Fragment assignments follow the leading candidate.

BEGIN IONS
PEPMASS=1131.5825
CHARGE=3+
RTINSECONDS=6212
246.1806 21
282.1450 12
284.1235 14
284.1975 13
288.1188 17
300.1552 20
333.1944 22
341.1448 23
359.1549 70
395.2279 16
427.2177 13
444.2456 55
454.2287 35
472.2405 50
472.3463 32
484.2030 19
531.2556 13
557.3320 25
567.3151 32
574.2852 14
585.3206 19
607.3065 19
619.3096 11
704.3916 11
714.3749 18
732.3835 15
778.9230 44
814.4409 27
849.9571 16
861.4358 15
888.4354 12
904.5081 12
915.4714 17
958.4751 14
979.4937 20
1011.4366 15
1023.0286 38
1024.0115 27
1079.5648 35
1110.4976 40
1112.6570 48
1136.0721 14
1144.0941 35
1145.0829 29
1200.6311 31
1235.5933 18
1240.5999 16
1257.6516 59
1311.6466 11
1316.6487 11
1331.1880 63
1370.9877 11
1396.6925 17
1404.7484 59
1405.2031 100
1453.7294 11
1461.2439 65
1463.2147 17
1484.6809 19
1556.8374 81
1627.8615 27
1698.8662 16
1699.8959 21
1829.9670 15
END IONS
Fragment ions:
y2 246.1806
y4 472.3463
y10 1112.6570
y14 1556.8374
y14(2+) 778.9230
y15 1627.8615
y15(2+) 814.4409
y16(2+) 849.9571
y17 1829.9670
y17(2+) 915.4714
y18(2+) 979.4937
y19(2+) 1023.0286
y20(2+) 1079.5648
y21(2+) 1144.0941
y22(2+) 1200.6311
y23(2+) 1257.6516
y24(2+) 1331.1880
y26(2+) 1461.2439
b4 359.1549
b5 472.2405
b6 585.3206
b7 732.3835
b3-H2O 284.1235
b4-H2O 341.1448
b5-H2O 454.2287
b6-H2O 567.3151
b7-H2O 714.3749
b8-H2O 861.4358
a5 444.2456
a7 704.3916
internal-EGI-H2O 282.1450
internal-GIL 284.1975
internal-TEG 288.1188
internal-EGI 300.1552
Leading candidate: ATEGILFFNLELSQMAAPAFEPGRQSDLLVK (confidence 90%)
Modified residues: none; Precursor mass error: -6.8 ppm; Explained intensity: 63%; From protein: Exosome complex component RRP45 (EXOSC9, Q06265); Location: 71-101; Protein's organism: Homo sapiens; Order taken from the database: A1-G4, P18-E21, P22-D27, V30-K31

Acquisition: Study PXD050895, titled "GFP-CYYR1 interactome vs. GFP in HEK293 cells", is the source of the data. The sample was sourced from Homo sapiens. Recorded for this sample: strain: HEK293; material: cell lysate; extract: GFP-Trap affinity pull-down. Digestion protease: trypsin. Fragment spectra were generated by HCD and measured on Q Exactive HF-X.